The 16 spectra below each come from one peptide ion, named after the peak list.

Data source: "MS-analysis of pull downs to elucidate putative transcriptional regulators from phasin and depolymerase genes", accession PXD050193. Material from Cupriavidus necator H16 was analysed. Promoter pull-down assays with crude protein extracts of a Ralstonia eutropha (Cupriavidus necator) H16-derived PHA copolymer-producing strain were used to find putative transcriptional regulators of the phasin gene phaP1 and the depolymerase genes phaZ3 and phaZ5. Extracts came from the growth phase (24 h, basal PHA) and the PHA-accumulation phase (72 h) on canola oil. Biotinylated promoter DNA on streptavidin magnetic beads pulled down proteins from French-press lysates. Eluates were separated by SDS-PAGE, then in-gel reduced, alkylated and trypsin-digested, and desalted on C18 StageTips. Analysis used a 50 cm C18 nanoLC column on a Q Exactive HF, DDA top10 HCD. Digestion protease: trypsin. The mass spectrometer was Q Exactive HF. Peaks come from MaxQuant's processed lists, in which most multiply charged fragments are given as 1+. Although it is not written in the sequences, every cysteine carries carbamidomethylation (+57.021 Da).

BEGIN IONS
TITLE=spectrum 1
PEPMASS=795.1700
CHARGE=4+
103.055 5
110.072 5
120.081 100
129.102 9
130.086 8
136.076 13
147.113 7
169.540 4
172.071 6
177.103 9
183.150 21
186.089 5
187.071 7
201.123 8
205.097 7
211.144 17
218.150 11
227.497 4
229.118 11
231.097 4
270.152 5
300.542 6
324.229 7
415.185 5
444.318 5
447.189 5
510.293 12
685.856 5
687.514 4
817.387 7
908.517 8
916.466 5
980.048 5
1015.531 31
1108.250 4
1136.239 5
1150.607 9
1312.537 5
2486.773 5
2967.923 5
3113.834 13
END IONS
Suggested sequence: IDNHVTHVVPIIADIDAGFGNAEATYLLAK
Assignment confidence: 90%
Mass error: +0.1 ppm | Precursor neutral mass: 3176.651 Da
Fragment matches: 147.113 -> y1; 218.150 -> y2; 444.318 -> y4; 908.517 -> y8; 1150.607 -> y11; 229.118 -> b2; 817.387 -> b7; 916.466 -> b8; 1015.531 -> b9; 129.102 -> y1-H2O; 130.086 -> y1-NH3; 201.123 -> a2; 172.071 -> internal-GN; 177.103 -> internal-GF-CO; 183.150 -> internal-PI-CO; 186.089 -> internal-NA; 187.071 -> internal-AD; 205.097 -> internal-GF; 211.144 -> internal-PI; 324.229 -> internal-PII; 415.185 -> internal-ADID; 510.293 -> internal-PIIAD; 110.072 -> H immonium; 120.081 -> F immonium; 136.076 -> Y immonium

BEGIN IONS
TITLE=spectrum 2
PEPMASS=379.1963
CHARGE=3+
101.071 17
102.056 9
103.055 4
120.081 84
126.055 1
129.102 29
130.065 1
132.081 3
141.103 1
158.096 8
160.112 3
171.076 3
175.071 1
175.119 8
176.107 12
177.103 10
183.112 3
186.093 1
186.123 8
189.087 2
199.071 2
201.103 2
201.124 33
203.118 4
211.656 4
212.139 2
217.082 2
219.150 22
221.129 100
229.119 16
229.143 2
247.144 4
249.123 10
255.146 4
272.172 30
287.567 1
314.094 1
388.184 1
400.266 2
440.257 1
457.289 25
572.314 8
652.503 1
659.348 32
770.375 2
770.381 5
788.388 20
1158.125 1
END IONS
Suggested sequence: TFVESDGKPR
Assignment confidence: 99%
Mass error: +0.1 ppm | Precursor neutral mass: 1134.567 Da
Fragment matches: 175.119 -> y1; 272.172 -> y2; 400.266 -> y3; 457.289 -> y4; 572.314 -> y5; 659.348 -> y6; 788.388 -> y7; 249.123 -> b2; 255.146 -> y2-NH3; 440.257 -> y4-NH3; 770.381 -> y7-H2O; 221.129 -> a2; 186.123 -> internal-GK; 189.087 -> internal-ES-CO; 199.071 -> internal-ES-H2O; 201.124 -> internal-VE-CO; 217.082 -> internal-ES; 219.150 -> internal-FV-CO; 229.119 -> internal-VE; 247.144 -> internal-FV; 388.184 -> internal-SDGK; 102.056 -> E immonium; 120.081 -> F immonium

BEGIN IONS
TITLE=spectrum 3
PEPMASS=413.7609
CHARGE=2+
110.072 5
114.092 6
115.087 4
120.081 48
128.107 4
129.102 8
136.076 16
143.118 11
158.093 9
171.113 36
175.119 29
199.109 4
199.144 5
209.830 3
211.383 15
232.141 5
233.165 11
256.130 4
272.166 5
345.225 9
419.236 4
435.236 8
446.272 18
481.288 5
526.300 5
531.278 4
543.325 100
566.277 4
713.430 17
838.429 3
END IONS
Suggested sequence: LGLPTGLR
Assignment confidence: 99%
Mass error: +0.0 ppm | Precursor neutral mass: 825.507 Da
Fragment matches: 175.119 -> y1; 345.225 -> y3; 446.272 -> y4; 543.325 -> y5; 272.166 -> y5²⁺; 713.430 -> y7; 171.113 -> b2; 158.093 -> y1-NH3; 526.300 -> y5-NH3; 143.118 -> a2; 199.109 -> internal-PT; 256.130 -> internal-PTG

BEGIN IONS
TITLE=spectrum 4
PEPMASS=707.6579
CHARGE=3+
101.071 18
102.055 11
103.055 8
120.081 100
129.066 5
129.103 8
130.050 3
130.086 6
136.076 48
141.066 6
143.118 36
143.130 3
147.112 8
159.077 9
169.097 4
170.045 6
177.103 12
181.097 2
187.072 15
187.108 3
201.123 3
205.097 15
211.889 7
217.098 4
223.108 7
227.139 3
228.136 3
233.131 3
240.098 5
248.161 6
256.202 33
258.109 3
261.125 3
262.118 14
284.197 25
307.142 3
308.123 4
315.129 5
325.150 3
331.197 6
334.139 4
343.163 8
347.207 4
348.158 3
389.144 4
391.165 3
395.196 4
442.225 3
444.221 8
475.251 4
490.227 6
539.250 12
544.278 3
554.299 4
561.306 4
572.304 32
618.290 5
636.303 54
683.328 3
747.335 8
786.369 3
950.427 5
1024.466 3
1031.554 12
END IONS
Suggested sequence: FGGLDVGASYGFGEQPGSM[Oxidation]TK
Assignment confidence: 99%
Mass error: -0.1 ppm | Precursor neutral mass: 2119.952 Da
Fragment matches: 147.112 -> y1; 248.161 -> y2; 395.196 -> y3; 539.250 -> y5; 636.303 -> y6; 950.427 -> y9; 205.097 -> b2; 262.118 -> b3; 490.227 -> b5; 1024.466 -> b11; 129.103 -> y1-H2O; 130.086 -> y1-NH3; 331.197 -> y3-CH4SO; 475.251 -> y5-CH4SO; 261.125 -> y5-H2O²⁺; 572.304 -> y6-CH4SO; 618.290 -> y6-H2O; 747.335 -> y7-NH3; 177.103 -> a2; 129.066 -> internal-GA; 141.066 -> internal-AS-H2O; 159.077 -> internal-AS; 187.072 -> internal-GE; 228.136 -> internal-GGL; 240.098 -> internal-EQ-H2O; 258.109 -> internal-EQ; 308.123 -> internal-SYG; 315.129 -> internal-GEQ; 334.139 -> internal-FGE; 343.163 -> internal-GGLD; 101.071 -> Q immonium; 102.055 -> E immonium; 120.081 -> F immonium; 136.076 -> Y immonium

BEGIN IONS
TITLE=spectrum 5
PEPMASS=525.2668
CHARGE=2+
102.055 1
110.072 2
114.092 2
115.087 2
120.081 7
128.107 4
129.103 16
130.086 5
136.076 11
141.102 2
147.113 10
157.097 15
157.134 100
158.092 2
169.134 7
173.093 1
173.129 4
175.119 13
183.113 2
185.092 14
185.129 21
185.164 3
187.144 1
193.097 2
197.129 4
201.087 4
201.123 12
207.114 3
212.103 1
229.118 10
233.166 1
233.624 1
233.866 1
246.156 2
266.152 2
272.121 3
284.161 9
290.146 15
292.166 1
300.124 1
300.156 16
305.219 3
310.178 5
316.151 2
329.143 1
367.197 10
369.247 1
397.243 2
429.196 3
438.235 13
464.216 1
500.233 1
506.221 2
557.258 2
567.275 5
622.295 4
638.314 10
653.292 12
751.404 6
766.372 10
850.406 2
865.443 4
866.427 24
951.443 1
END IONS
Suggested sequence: SPVIFTDDR
Assignment confidence: 99%
Mass error: +0.1 ppm | Precursor neutral mass: 1048.519 Da
Fragment matches: 175.119 -> y1; 290.146 -> y2; 506.221 -> y4; 653.292 -> y5; 766.372 -> y6; 865.443 -> y7; 185.092 -> b2; 284.161 -> b3; 397.243 -> b4; 158.092 -> y1-NH3; 266.152 -> b3-H2O; 157.097 -> a2; 369.247 -> a4; 120.081 -> F immonium

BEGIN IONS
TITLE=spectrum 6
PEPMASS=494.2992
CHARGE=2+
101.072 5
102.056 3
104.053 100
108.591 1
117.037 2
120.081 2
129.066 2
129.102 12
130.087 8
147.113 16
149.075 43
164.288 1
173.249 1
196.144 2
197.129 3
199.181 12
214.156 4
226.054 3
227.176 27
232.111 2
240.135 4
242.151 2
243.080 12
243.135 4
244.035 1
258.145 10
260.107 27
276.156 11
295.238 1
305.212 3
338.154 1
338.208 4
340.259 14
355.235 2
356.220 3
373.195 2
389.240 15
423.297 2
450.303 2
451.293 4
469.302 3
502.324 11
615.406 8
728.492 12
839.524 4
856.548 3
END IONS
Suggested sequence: MQIILLEK
Assignment confidence: 99%
Mass error: +0.4 ppm | Precursor neutral mass: 986.584 Da
Fragment matches: 147.113 -> y1; 276.156 -> y2; 389.240 -> y3; 502.324 -> y4; 615.406 -> y5; 728.492 -> y6; 856.548 -> y7; 260.107 -> b2; 373.195 -> b3; 129.102 -> y1-H2O; 130.087 -> y1-NH3; 258.145 -> y2-H2O; 839.524 -> y7-NH3; 243.080 -> b2-NH3; 232.111 -> a2; 199.181 -> internal-II-CO; 214.156 -> internal-QI-CO; 227.176 -> internal-II; 242.151 -> internal-QI; 243.135 -> internal-LE; 338.208 -> internal-LLE-H2O; 340.259 -> internal-IIL; 355.235 -> internal-QII; 356.220 -> internal-LLE; 469.302 -> internal-ILLE; 101.072 -> Q immonium; 102.056 -> E immonium; 104.053 -> M immonium

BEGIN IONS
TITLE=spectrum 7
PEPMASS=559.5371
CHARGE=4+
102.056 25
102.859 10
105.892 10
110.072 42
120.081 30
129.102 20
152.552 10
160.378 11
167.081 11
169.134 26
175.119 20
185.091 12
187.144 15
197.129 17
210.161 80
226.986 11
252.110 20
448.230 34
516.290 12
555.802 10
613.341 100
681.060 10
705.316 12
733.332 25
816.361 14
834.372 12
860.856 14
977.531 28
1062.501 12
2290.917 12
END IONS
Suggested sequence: FRGENETLDPVGGHIPGAVNR
Assignment confidence: 90%
Mass error: +0.0 ppm | Precursor neutral mass: 2234.119 Da
Fragment matches: 175.119 -> y1; 516.290 -> y5; 613.341 -> y6; 977.531 -> y10; 733.332 -> b6; 834.372 -> b7; 1062.501 -> b9; 816.361 -> b7-H2O; 169.134 -> internal-PV-CO; 197.129 -> internal-PV; 252.110 -> internal-GGH; 448.230 -> internal-PVGGH; 102.056 -> E immonium; 110.072 -> H immonium; 120.081 -> F immonium

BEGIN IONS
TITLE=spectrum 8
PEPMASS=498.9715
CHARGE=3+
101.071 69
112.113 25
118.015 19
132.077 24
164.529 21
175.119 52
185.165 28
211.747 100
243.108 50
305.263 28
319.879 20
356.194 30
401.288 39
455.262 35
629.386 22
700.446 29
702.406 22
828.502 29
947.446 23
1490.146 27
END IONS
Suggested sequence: VLNQLVQADILLR
Assignment confidence: 99%
Mass error: -0.2 ppm | Precursor neutral mass: 1493.893 Da
Fragment matches: 175.119 -> y1; 401.288 -> y3; 629.386 -> y5; 700.446 -> y6; 828.502 -> y7; 455.262 -> b4; 185.165 -> a2; 356.194 -> internal-LNQ; 101.071 -> Q immonium

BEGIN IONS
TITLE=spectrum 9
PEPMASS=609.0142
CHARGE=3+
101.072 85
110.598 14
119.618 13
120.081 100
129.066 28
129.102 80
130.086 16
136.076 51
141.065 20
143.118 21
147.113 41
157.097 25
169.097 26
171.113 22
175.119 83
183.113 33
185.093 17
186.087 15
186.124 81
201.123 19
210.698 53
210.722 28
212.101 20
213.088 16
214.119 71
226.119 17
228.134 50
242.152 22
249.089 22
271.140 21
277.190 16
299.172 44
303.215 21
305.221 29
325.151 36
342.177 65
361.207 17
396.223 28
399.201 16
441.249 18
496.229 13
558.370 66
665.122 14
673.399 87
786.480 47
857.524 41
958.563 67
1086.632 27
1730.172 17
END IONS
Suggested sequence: AGVNVQGLQTALDAAIKR
Assignment confidence: 99%
Mass error: -0.5 ppm | Precursor neutral mass: 1824.021 Da
Fragment matches: 175.119 -> y1; 303.215 -> y2; 558.370 -> y5; 673.399 -> y6; 786.480 -> y7; 857.524 -> y8; 958.563 -> y9; 1086.632 -> y10; 129.066 -> b2; 228.134 -> b3; 342.177 -> b4; 441.249 -> b5; 325.151 -> b4-NH3; 101.072 -> a2; 129.102 -> internal-GV-CO; 143.118 -> internal-GL-CO; 157.097 -> internal-GV; 171.113 -> internal-GL; 186.087 -> internal-QG; 186.124 -> internal-VN-CO; 214.119 -> internal-VN; 242.152 -> internal-LQ; 271.140 -> internal-GVN; 299.172 -> internal-QGL; 399.201 -> internal-NVQG

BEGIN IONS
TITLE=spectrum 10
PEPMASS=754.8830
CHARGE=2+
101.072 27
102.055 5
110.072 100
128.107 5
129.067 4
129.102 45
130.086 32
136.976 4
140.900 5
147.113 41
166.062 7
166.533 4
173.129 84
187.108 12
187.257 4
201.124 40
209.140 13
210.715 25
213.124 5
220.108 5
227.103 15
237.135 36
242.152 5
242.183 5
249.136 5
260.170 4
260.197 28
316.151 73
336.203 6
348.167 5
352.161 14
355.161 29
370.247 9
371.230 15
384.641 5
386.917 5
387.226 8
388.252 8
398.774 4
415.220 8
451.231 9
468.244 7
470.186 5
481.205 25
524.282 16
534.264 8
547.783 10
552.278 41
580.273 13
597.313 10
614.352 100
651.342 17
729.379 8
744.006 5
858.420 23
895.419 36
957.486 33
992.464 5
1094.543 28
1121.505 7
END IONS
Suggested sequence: TVDVHVEDPEQLK
Assignment confidence: 99%
Mass error: -0.3 ppm | Precursor neutral mass: 1507.751 Da
Fragment matches: 147.113 -> y1; 260.197 -> y2; 388.252 -> y3; 614.352 -> y5; 729.379 -> y6; 858.420 -> y7; 957.486 -> y8; 1094.543 -> y9; 547.783 -> y9²⁺; 597.313 -> y10²⁺; 201.124 -> b2; 316.151 -> b3; 415.220 -> b4; 552.278 -> b5; 651.342 -> b6; 895.419 -> b8; 992.464 -> b9; 1121.505 -> b10; 129.102 -> y1-H2O; 130.086 -> y1-NH3; 370.247 -> y3-H2O; 371.230 -> y3-NH3; 534.264 -> b5-H2O; 173.129 -> a2; 387.226 -> a4; 524.282 -> a5; 209.140 -> internal-VH-CO; 227.103 -> internal-PE; 237.135 -> internal-VH; 242.152 -> internal-QL; 336.203 -> internal-VHV; 352.161 -> internal-DVH; 355.161 -> internal-PEQ; 451.231 -> internal-VDVH; 468.244 -> internal-PEQL; 470.186 -> internal-DPEQ; 481.205 -> internal-HVED; 101.072 -> Q immonium; 102.055 -> E immonium; 110.072 -> H immonium

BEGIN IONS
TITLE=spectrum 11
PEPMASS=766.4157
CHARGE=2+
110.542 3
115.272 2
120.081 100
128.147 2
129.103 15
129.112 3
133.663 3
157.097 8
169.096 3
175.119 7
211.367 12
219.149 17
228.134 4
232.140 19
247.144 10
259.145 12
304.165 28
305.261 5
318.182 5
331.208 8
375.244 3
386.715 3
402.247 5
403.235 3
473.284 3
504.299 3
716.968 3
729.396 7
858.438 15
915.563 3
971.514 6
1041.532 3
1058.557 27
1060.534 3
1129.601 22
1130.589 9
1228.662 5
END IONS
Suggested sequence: GVFVASLEQQAAVGR
Assignment confidence: 99%
Mass error: +0.9 ppm | Precursor neutral mass: 1530.817 Da
Fragment matches: 175.119 -> y1; 232.140 -> y2; 331.208 -> y3; 402.247 -> y4; 473.284 -> y5; 729.396 -> y7; 858.438 -> y8; 971.514 -> y9; 1058.557 -> y10; 1129.601 -> y11; 1228.662 -> y12; 157.097 -> b2; 304.165 -> b3; 403.235 -> b4; 1130.589 -> b11; 1041.532 -> b10-H2O; 129.103 -> a2; 219.149 -> internal-VF-CO; 228.134 -> internal-AVG; 247.144 -> internal-VF; 318.182 -> internal-FVA; 120.081 -> F immonium; 129.112 -> R immonium

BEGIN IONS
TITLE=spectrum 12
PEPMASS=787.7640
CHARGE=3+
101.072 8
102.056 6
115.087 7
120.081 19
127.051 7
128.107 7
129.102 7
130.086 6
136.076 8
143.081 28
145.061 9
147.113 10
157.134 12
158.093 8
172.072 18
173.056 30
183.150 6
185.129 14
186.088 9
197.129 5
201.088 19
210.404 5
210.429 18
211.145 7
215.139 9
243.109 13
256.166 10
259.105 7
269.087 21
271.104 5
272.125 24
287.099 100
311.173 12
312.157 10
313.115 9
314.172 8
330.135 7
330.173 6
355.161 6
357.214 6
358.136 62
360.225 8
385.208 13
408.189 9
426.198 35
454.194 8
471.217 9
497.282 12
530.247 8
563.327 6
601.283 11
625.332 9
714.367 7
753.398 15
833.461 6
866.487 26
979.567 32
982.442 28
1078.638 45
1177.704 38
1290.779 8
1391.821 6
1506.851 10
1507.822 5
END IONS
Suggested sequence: DGNALAAEIDTLVVLLQQHNVK
Assignment confidence: 99%
Mass error: +0.1 ppm | Precursor neutral mass: 2360.270 Da
Fragment matches: 147.113 -> y1; 360.225 -> y3; 497.282 -> y4; 625.332 -> y5; 753.398 -> y6; 866.487 -> y7; 979.567 -> y8; 1078.638 -> y9; 1177.704 -> y10; 1290.779 -> y11; 1391.821 -> y12; 1506.851 -> y13; 173.056 -> b2; 287.099 -> b3; 358.136 -> b4; 471.217 -> b5; 129.102 -> y1-H2O; 130.086 -> y1-NH3; 269.087 -> b3-H2O; 454.194 -> b5-NH3; 145.061 -> a2; 259.105 -> a3; 115.087 -> internal-AA-CO; 143.081 -> internal-AA; 157.134 -> internal-AL-CO; 158.093 -> internal-NA-CO; 172.072 -> internal-GN; 185.129 -> internal-AL; 186.088 -> internal-NA; 197.129 -> internal-TL-H2O; 201.088 -> internal-AE; 215.139 -> internal-TL; 243.109 -> internal-GNA; 256.166 -> internal-ALA; 272.125 -> internal-AAE; 314.172 -> internal-AEI; 385.208 -> internal-LAAE; 101.072 -> Q immonium; 102.056 -> E immonium

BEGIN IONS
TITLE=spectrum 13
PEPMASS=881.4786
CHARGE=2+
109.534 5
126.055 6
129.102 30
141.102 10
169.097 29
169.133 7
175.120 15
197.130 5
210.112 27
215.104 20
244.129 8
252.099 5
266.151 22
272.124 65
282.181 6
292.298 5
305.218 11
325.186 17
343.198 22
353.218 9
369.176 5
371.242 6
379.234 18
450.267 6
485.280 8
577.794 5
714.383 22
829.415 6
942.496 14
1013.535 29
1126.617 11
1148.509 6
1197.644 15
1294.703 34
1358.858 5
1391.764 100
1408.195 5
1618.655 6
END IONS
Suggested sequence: VDGVPPAIAIDQTNPVR
Assignment confidence: 99%
Mass error: +0.3 ppm | Precursor neutral mass: 1760.943 Da
Fragment matches: 175.120 -> y1; 371.242 -> y3; 485.280 -> y4; 714.383 -> y6; 829.415 -> y7; 942.496 -> y8; 1013.535 -> y9; 1126.617 -> y10; 1197.644 -> y11; 1294.703 -> y12; 1391.764 -> y13; 215.104 -> b2; 272.124 -> b3; 244.129 -> a3; 141.102 -> internal-PA-CO; 169.097 -> internal-PA; 169.133 -> internal-VP-CO; 197.130 -> internal-VP; 266.151 -> internal-PPA; 282.181 -> internal-PAI; 353.218 -> internal-PAIA; 369.176 -> internal-DGVP; 379.234 -> internal-PPAI; 450.267 -> internal-PPAIA

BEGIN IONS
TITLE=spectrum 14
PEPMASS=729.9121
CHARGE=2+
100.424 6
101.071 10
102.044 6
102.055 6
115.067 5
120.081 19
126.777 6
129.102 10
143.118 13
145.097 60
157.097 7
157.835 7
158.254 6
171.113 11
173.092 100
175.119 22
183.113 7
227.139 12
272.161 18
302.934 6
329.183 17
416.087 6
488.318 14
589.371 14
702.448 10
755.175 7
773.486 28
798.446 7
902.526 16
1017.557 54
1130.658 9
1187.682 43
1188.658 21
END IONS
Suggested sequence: TAVGIDEALTSILR
Assignment confidence: 99%
Mass error: +0.5 ppm | Precursor neutral mass: 1457.810 Da
Fragment matches: 175.119 -> y1; 488.318 -> y4; 589.371 -> y5; 702.448 -> y6; 773.486 -> y7; 902.526 -> y8; 1017.557 -> y9; 1130.658 -> y10; 1187.682 -> y11; 173.092 -> b2; 272.161 -> b3; 329.183 -> b4; 145.097 -> a2; 129.102 -> internal-VG-CO; 143.118 -> internal-AV-CO; 157.097 -> internal-VG; 171.113 -> internal-AV; 102.055 -> E immonium

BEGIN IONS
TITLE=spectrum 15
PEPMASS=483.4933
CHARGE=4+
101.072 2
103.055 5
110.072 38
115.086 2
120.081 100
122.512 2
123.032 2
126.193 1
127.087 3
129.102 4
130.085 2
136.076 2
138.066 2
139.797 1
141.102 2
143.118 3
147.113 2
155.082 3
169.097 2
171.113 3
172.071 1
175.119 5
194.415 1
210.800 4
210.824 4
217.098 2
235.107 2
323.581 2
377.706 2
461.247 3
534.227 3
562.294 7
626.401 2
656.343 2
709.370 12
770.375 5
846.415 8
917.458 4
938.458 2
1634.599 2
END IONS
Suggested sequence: FDDRVIGNPAHFTSQAR
Assignment confidence: 90%
Mass error: -0.2 ppm | Precursor neutral mass: 1929.944 Da
Fragment matches: 175.119 -> y1; 461.247 -> y4; 562.294 -> y5; 709.370 -> y6; 846.415 -> y7; 534.227 -> b4; 917.458 -> b8; 770.375 -> b14-H2O²⁺; 235.107 -> a2; 141.102 -> internal-PA-CO; 143.118 -> internal-IG-CO; 169.097 -> internal-PA; 171.113 -> internal-IG; 172.071 -> internal-GN; 101.072 -> Q immonium; 110.072 -> H immonium; 120.081 -> F immonium

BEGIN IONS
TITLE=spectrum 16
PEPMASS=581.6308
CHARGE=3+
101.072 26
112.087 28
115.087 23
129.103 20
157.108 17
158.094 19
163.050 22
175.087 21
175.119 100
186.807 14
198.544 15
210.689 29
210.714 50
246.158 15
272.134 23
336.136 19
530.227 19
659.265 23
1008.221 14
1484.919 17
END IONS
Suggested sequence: RDEEERQQAELLAR
Assignment confidence: 90%
Mass error: -0.1 ppm | Precursor neutral mass: 1741.871 Da
Fragment matches: 175.119 -> y1; 246.158 -> y2; 272.134 -> b2; 530.227 -> b4; 659.265 -> b5; 157.108 -> y1-H2O; 158.094 -> y1-NH3; 101.072 -> Q immonium; 112.087 -> R-NH3 immonium